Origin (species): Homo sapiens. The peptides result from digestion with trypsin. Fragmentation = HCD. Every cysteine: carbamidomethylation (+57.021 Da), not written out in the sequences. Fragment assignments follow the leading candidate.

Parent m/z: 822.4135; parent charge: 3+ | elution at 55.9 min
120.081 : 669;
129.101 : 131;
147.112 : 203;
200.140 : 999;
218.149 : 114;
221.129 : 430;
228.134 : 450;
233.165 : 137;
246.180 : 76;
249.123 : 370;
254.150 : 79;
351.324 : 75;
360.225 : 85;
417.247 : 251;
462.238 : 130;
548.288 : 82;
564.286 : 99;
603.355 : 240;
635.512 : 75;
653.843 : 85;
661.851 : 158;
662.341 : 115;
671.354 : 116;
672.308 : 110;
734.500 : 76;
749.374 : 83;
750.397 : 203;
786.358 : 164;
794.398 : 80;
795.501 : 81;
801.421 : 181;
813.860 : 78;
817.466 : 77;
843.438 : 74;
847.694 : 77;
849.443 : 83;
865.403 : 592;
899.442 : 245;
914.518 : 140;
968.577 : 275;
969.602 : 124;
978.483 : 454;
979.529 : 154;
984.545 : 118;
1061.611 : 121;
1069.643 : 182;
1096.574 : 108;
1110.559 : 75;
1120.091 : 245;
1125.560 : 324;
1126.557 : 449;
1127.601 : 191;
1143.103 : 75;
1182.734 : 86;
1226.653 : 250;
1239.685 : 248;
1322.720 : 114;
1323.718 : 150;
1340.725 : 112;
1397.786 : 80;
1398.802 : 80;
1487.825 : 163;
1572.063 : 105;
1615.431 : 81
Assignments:
- 147.112: y1
- 246.180: y2
- 360.225: y3
- 417.247: y4
- 603.355: y6
- 865.403: y8
- 978.483: y9
- 1125.560: y10
- 228.134: b2
- 899.442: b7
- 1126.557: b10
- 129.101: y1-18
- 1110.559: y20-18^2
- 661.851: b12-18^2
- 662.341: b12-17^2
- 849.443: b15-18^2
- 200.140: a2
- 221.129: int. TF-28
- 249.123: int. TF
- 120.081: immonium F
Leading candidate: NLEEYHLGIGITFIDM(ox)SVGNVK [99%]
Modifications: oxidation on M16
Chemical formula: C110H173N27O35S
Monoisotopic mass: 2464.2308 Da
Precursor error: -4.9 ppm
Protein match: Arf-GAP with Rho-GAP domain, ANK repeat and PH domain-containing protein 1 (ARAP1, Q96P48)
Measured neutral mass: 2464.219 Da
Stretches of unproven order: N1-L2, E3-L7, G8-G10, I11-T12, D15-M16, S17-V18